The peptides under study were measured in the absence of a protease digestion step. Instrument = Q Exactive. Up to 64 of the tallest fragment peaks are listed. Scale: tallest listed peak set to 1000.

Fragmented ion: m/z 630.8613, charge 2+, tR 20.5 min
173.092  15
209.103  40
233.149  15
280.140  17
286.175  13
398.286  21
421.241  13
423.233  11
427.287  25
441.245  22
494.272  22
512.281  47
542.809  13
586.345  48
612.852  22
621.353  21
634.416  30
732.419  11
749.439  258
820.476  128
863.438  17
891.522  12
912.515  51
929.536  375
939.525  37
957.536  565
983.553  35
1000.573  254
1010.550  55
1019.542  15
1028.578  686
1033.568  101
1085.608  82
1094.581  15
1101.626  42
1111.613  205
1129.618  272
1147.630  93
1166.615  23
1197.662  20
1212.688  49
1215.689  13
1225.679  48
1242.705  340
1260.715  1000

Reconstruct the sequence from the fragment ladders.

The precursor has m/z 630.8613 and charge 2+, which gives a neutral mass of 1259.708 Da.

The y series goes from the C-terminus, and its starting value is water plus a proton (19.018):
y2 233.149: +214.131 = a gap that may be L/I + T (this step gives no order)
y4 441.245: +208.096 = a gap that may be A + H (this step gives no order)
y5 512.281: +71.036 = A
y ion 863.438: +351.157 = a gap that this step does not resolve
y ion 1019.542: +156.104 = R
From the last y ion to the whole peptide (MH+): 241.17 = a gap that may be K + L/I (this step gives no order)

b-ion ladder, read starting at the N-terminus, from a single proton (1.007):
b ion 398.286: +397.279 = a gap that this step does not resolve
b ion 634.416: +236.130 = a gap that may be H + V (this step gives no order)
b ion 749.439: +115.023 = D
b ion 820.476: +71.037 = A
b ion 957.536: +137.060 = H
b ion 1028.578: +71.042 = A
b ion 1129.618: +101.040 = T
From the final b ion to the whole peptide (MH+ minus water): 113.09 = L/I

What the steps support is <gap 241.17>R<gap 236.130>DAHATL; they leave the rest open. Each L may be isoleucine.

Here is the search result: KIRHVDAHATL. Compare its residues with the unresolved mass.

241.17 = KI (calculated 241.179)
236.130 = HV (calculated 236.127)
The whole peptide comes to 1259.710 Da, against 1259.708 measured.

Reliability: confident
Peak identities: 173.092 internal-AT | 209.103 internal-AH | 233.149 y(2) | 280.140 internal-AHA | 286.175 y(3)-H2O | 398.286 b(3) | 423.233 y(4)-H2O | 441.245 y(4) | 494.272 y(5)-H2O | 512.281 y(5) | 634.416 b(5) | 732.419 b(6)-NH3 | 749.439 b(6) | 820.476 b(7) | 863.438 y(8) | 929.536 a(8) | 939.525 b(8)-H2O | 957.536 b(8) | 1000.573 a(9) | 1019.542 y(9) | 1028.578 b(9) | 1101.626 a(10) | 1111.613 b(10)-H2O | 1129.618 b(10) | 1260.715 precursor